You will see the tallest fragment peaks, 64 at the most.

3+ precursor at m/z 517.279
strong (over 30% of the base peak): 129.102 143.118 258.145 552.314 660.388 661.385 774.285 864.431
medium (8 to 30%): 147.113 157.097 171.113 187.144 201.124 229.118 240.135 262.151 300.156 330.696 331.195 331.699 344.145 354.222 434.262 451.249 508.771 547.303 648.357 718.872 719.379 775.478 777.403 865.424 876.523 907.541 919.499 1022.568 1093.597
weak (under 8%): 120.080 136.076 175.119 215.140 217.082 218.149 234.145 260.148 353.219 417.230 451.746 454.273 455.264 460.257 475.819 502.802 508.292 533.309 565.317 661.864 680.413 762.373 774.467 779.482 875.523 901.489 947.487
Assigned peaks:
mz,ion
147.113,y1 +K
455.264,y4 +PPN
552.314,y5 +P
680.413,y6 +K
779.482,y7 +V
907.541,y9 +GA
454.273,y9^2
1022.568,y10 +D
1093.597,y11 +A
547.303,y11^2
718.872,y14^2 +DDI
229.118,b2 +ID
344.145,b3 +D
129.102,y1-H2O
201.124,a2
719.379,y14^2+i
Candidate: IDDIADGAVKPPPNK
How sure: 99%
Modified residues: none
Chemical formula: C68H112N18O23
Bonds covered: 11 of 14
Protein match: Hepatoma-derived growth factor-related protein 2 (Hdgfl2, Q3UMU9)
Taxon: Mus musculus

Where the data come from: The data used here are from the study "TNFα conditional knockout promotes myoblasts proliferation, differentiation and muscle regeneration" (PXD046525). The sample material stems from Mus musculus. Sample details: material: primary myoblasts; genotype: floxed control (Tnf flox); time: 2 days differentiation; extract: nuclear protein fraction. The digestion used trypsin. Instrument used: Orbitrap Exploris 480. Fragmentation used: HCD.